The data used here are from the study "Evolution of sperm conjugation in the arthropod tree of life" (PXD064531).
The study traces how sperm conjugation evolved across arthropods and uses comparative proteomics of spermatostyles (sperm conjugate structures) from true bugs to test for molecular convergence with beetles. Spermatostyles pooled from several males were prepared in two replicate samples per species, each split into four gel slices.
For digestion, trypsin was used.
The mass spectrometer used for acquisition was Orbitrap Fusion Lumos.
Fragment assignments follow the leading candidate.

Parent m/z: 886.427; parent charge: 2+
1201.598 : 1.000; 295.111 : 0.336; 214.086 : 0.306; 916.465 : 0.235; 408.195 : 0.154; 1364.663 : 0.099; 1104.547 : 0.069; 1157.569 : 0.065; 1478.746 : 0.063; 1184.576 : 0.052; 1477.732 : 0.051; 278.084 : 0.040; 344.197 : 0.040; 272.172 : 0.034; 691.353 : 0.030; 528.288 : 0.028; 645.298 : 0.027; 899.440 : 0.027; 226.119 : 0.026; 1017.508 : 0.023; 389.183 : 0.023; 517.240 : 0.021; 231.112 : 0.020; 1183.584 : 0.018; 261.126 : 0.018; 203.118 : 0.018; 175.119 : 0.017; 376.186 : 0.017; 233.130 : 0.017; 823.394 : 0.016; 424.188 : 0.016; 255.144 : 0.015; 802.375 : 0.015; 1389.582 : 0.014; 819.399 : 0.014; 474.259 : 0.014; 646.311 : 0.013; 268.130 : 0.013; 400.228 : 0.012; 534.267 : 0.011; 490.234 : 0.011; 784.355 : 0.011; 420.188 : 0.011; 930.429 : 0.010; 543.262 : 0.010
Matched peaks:
y1 +R	175.119
y2 +P	272.172
y3 +Q	400.228
y4 +Q	528.288
y5 +Y	691.353
y7 +PQ	916.465
y8 +T	1017.508
y9 +S	1104.547
y10 +P	1201.598
y11 +Y	1364.663
y12 +L	1477.732
b2 +FM[Oxidation]	295.111
b3 +L	408.195
y2-NH3	255.144
y7-NH3	899.440
y10-H2O	1183.584
y10-NH3	1184.576
b2-CH4SO	231.112
b3-CH4SO	344.197
internal PQ	226.119
internal M[Oxidation]L-CO	233.130
internal M[Oxidation]L	261.126
internal PQY	389.183
internal QYQ	420.188
internal M[Oxidation]LY	424.188
internal PQYQ	517.240
internal PQYQQ	645.298
y12 isotope	1478.746
Suggested sequence: FM[Oxidation]LYPSTPQYQQPR (confidence 0.99)
Calculated mass: 1770.8399 Da
Intensity explained: 81%
Bonds covered: 11 of 13
Neutral mass: 1770.839 Da
Stretches of unproven order: F1-M2, P8-Q9